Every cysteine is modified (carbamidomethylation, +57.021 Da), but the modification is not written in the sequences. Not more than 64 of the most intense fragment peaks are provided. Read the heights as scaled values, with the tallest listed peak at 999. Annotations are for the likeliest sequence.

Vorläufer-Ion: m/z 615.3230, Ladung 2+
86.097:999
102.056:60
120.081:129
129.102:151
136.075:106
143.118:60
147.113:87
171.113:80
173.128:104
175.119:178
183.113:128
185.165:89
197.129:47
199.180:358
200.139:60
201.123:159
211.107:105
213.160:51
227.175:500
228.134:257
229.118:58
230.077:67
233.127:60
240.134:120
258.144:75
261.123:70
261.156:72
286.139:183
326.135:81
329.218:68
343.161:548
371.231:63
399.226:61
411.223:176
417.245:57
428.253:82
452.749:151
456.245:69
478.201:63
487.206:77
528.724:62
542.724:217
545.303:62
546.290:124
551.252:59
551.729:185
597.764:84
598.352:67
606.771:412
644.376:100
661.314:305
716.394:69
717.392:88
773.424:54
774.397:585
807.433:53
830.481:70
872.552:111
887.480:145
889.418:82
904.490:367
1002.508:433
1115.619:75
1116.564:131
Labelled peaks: 175.119 (y1); 417.245 (y3); 546.290 (y4); 661.314 (y5); 774.397 (y6); 887.480 (y7); 1002.508 (y8); 228.134 (b2); 343.161 (b3); 456.245 (b4); 211.107 (b2-NH3); 326.135 (b3-NH3); 200.139 (a2); 428.253 (a4); 201.123 (int DI-CO); 229.118 (int DI); 230.077 (int ND); 487.206 (int DEIE); 86.097 (immonium L/I); 102.056 (immonium E)
Candidate sequences:
* LNDILDEIER: secure
Modifications: none
Error: +1.2 ppm
Matched intensity: 45%
Backbone bonds with an ion: 7 of 9
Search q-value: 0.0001
From protein: Laminin subunit gamma-1 (PSYICH_LOCUS1094, A0A9P0G280)
Position in protein: 1045-1054
Probable co-eluting peptide: LLVPYVAEAVR, charge 2, m/z 615.37; its peaks: 227.175 (b2); 545.303 (y5); 644.376 (y6); 807.433 (y7); 904.490 (y8)

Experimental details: The sample analysed here came from Psylliodes chrysocephalus. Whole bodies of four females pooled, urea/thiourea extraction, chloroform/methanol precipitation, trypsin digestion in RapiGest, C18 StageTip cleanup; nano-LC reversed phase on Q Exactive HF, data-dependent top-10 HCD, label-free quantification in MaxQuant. Recorded for this sample: material: whole body, adult females (pool of 4). The protein sample was treated with trypsin for digestion. Ions fragmented via HCD.